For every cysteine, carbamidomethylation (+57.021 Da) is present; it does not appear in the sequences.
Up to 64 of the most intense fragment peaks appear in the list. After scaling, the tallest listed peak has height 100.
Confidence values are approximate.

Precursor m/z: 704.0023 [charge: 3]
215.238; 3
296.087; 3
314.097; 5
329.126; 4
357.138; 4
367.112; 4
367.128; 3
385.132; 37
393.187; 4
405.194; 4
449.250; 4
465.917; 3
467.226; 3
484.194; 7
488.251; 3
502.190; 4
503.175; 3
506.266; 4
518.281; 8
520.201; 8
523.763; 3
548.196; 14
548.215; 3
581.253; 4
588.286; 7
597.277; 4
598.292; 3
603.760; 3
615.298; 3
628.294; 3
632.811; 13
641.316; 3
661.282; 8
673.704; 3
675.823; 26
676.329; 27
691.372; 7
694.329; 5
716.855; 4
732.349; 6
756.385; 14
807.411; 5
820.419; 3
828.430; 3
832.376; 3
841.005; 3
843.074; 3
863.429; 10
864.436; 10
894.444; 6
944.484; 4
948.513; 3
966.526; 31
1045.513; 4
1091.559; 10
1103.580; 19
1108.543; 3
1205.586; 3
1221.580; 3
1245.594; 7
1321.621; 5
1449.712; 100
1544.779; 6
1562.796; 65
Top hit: (-17.03)-QSDAYLVSCHPLTHLEEK
Confidence: high
Alternatives: none
Mods: cyclisation to pyroglutamate on the N-terminus | Chemical formula: C92H140N24O31S | Calculated monoisotopic mass: 2108.9837 Da | Precursor error: +0.6 ppm | Intensity explained: 71% | Backbone bonds with an ion: 10 of 17 | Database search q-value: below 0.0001 | Stretches of unproven order: Q1-D3, S8-C9, P11-L12, T13-H14, E16-K18
Fragment annotation: 405.194 = y3 +EEK, 518.281 = y4 +L, 756.385 = y6 +TH, 966.526 = y8 +PL, 1103.580 = y9 +H, 675.823 = y11(2+) +SC, 1449.712 = y12 +V, 1562.796 = y13 +L, 863.429 = y14(2+) +Y, 314.097 = b3 +(-17.03)-QSD, 385.132 = b4 +A, 548.196 = b5 +Y, 661.282 = b6 +L, 948.513 = y8-H2O, 1245.594 = y10-H2O, 1544.779 = y13-H2O, 296.087 = b3-H2O, 367.128 = b4-H2O, 357.138 = a4, 520.201 = a5, 449.250 = internal-HPLT, 484.194 = internal-VSCH, 691.372 = internal-PLTHLE, 676.329 = y11(2+) isotope

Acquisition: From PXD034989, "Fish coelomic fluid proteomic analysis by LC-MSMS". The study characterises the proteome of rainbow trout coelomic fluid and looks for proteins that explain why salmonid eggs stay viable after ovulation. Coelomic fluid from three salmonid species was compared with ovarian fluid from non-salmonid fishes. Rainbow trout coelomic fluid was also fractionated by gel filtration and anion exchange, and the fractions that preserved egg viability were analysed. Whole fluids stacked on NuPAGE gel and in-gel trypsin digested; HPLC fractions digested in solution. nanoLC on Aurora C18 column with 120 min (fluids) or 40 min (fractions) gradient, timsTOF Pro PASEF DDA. The enzyme used for digestion was trypsin. Acquisition instrument: timsTOF Pro.